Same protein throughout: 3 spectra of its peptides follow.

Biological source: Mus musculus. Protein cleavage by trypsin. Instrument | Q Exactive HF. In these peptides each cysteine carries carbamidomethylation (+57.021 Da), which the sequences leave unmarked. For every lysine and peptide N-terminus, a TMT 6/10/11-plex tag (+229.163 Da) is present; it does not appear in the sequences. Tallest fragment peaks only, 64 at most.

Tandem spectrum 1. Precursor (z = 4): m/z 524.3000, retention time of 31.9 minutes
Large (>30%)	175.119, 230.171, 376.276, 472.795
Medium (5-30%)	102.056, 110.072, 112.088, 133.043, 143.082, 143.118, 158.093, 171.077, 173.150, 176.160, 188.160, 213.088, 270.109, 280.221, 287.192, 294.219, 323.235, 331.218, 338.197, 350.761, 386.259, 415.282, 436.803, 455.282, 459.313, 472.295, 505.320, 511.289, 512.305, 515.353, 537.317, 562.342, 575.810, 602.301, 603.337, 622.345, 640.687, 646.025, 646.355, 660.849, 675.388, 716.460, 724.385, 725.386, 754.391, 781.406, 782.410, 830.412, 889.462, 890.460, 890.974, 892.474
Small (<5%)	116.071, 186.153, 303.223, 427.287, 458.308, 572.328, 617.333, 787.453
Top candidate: KLEDECSELKR
ID confidence: very likely
Assignments:
* 102.056 = imm(E)
* 112.088 = imm(R-NH3)
* 133.043 = imm(C(cam))
* 158.093 = y1-NH3+
* 175.119 = y1+
* 230.171 = tag ion
* 294.219 = b1++
* 323.235 = y3++
* 350.761 = b2++
* 415.282 = b3++
* 472.795 = b4++
* 511.289 = y6++
* 515.353 = y2-NH3+
* 537.317 = b5++
* 575.810 = y7++
* 617.333 = b6++
* 660.849 = b7++
* 754.391 = y10++

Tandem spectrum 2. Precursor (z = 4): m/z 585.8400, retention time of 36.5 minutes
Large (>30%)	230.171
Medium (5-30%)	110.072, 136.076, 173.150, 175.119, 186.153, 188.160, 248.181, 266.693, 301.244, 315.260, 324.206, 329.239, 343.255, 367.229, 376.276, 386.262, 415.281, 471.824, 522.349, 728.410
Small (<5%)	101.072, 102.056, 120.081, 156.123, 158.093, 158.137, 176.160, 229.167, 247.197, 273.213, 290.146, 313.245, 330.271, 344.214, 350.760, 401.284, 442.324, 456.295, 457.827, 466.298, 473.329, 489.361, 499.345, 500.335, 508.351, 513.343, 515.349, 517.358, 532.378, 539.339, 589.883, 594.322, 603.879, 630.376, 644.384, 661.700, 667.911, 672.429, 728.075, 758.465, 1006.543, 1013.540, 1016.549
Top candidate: IKELTYQTEEDRK
ID confidence: near certain
Assignments:
* 101.072 = imm(Q)
* 102.056 = imm(E)
* 136.076 = imm(Y)
* 230.171 = tag ion
* 266.693 = y2++
* 315.260 = a1+
* 324.206 = y3++
* 343.255 = b1+
* 350.760 = b2++
* 376.276 = y1+
* 415.281 = b3++
* 471.824 = b4++
* 513.343 = b5-H2O++
* 515.349 = y2-NH3+
* 522.349 = b5++
* 532.378 = y2+
* 603.879 = b6++
* 630.376 = y3-NH3+
* 667.911 = b7++
* 1006.543 = y6+

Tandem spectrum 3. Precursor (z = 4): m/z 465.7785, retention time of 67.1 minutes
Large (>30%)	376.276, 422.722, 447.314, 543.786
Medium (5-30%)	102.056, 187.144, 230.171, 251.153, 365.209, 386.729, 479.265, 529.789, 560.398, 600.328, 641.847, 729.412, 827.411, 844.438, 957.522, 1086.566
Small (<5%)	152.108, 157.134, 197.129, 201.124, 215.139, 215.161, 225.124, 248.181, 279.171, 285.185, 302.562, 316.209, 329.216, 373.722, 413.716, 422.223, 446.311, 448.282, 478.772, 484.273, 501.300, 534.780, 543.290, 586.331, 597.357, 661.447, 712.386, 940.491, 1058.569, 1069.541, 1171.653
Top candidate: RDIDDLELTLAK
ID confidence: near certain
Assignments:
* 102.056 = imm(E)
* 187.144 = internal LT-CO
* 197.129 = internal LT-H2O
* 215.139 = internal LT
* 230.171 = tag ion
* 251.153 = b2++
* 365.209 = b4++
* 376.276 = y1+
* 413.716 = b5-H2O++
* 422.722 = b5++
* 447.314 = y2+
* 479.265 = b6++
* 484.273 = b2-NH3+
* 501.300 = b2+
* 534.780 = b7-H2O++
* 543.786 = b7++
* 560.398 = y3+
* 597.357 = b3-NH3+
* 600.328 = b8++
* 641.847 = b9-H2O++
* 661.447 = y4+
* 712.386 = b4-NH3+
* 729.412 = b4+
* 827.411 = b5-NH3+
* 844.438 = b5+
* 940.491 = b6-NH3+
* 957.522 = b6+
* 1058.569 = a7+
* 1069.541 = b7-NH3+
* 1086.566 = b7+

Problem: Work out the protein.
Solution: Myosin-7 (Myh7, Q91Z83).